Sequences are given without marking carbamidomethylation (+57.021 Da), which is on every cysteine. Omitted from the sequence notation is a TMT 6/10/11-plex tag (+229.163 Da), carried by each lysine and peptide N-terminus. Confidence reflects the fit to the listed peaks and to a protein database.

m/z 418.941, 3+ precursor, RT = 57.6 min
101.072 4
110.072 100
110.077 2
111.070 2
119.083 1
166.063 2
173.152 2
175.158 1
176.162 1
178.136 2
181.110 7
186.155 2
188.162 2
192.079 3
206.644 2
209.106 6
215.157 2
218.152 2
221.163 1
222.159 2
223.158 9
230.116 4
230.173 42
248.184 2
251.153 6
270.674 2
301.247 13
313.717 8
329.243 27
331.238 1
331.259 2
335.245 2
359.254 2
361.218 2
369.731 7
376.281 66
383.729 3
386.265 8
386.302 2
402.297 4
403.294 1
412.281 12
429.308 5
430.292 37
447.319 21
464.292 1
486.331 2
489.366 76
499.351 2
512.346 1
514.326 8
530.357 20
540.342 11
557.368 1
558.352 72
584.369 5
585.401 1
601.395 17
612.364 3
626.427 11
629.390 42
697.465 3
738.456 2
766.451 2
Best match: VTQAHLK (confidence 0.99)
Monoisotopic mass: 1253.7862 Da; Matched intensity: 85%; Bond coverage: 6 of 6; Protein: Rhodanese domain protein (Dhaf_1225, B8G167); Organism: Desulfitobacterium hafniense; Measured neutral mass: 1253.801 Da
Fragment matches: 110.072 immonium H | 489.366 y2 | 558.352 b3 | 376.281 y1 | 230.173 intact tag | 629.390 b4 | 430.292 b2 | 329.243 b1 | 530.357 a3 | 601.395 a4 | 301.247 a1 | 412.281 b2-H2O | 626.427 y3 | 540.342 b3-H2O | 223.158 internal HL-CO | 313.717 y3++ | 181.110 internal AH-CO | 251.153 internal HL | 209.106 internal AH | 230.116 internal TQ | 402.297 a2 | 101.072 immonium Q | 697.465 y4 | 612.364 b4-NH3 | 383.729 b5++ | 766.451 b5 | 359.254 y1-NH3 | 738.456 a5

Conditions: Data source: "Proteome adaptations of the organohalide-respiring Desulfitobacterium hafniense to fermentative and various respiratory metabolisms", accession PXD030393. This one is from Desulfitobacterium hafniense DCB-2. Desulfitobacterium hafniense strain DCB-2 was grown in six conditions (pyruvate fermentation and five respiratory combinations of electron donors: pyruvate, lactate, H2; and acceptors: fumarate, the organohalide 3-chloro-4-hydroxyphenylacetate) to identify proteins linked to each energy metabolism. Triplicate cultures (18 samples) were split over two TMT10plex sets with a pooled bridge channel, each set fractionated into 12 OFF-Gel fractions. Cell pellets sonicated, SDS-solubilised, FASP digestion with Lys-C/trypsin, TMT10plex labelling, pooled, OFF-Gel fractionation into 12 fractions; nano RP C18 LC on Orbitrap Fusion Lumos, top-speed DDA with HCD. The protease used was trypsin. Fragmentation by HCD; spectra measured on Orbitrap Fusion Lumos.